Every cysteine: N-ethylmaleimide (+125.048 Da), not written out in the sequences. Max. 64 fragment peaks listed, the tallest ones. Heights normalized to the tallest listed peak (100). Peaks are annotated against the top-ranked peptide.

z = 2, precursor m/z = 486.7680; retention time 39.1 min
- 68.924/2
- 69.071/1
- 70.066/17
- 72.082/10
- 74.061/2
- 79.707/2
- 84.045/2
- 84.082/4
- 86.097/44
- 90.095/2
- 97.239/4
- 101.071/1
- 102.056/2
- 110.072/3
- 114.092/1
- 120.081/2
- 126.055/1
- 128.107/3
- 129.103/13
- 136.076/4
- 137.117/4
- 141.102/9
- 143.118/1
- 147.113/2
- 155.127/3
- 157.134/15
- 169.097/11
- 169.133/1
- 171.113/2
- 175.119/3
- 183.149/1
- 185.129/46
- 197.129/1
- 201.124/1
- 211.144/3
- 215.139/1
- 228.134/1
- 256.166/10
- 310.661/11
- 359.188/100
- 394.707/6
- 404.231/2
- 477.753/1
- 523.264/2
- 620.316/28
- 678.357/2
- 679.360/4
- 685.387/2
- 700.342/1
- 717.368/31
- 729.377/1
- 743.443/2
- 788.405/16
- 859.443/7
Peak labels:
mz,ion
175.119,y1
523.264,y4
620.316,y5
310.661,y5(2+)
717.368,y6
359.188,y6(2+)
788.405,y7
394.707,y7(2+)
859.443,y8
185.129,b2
256.166,b3
700.342,y6-17
157.134,a2
141.102,AP-28 internal
169.097,AP internal
70.066,imm P
84.045,imm Q-17
86.097,imm L/I
101.071,imm Q
136.076,imm Y
Rank 1: IAAPPYGQR
Certainty: 99%
Formula: C44H69N13O12
Theoretical neutral mass: 971.5189 Da
Intensity explained: 81%
Species: Drosophila melanogaster
Neutral mass: 971.521 Da
Order not shown by the fragments: Y6-Q8

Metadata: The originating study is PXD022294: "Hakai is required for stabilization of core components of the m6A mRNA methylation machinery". The sample under study is from Drosophila melanogaster. Conditions of this sample: strain: S2R+; material: cells; silac mix: Hakai knockdown (heavy) vs lacZ control knockdown (light), forward. Protein cleavage by trypsin. Mass spectrometer: Q Exactive Plus. Fragmentation method: HCD.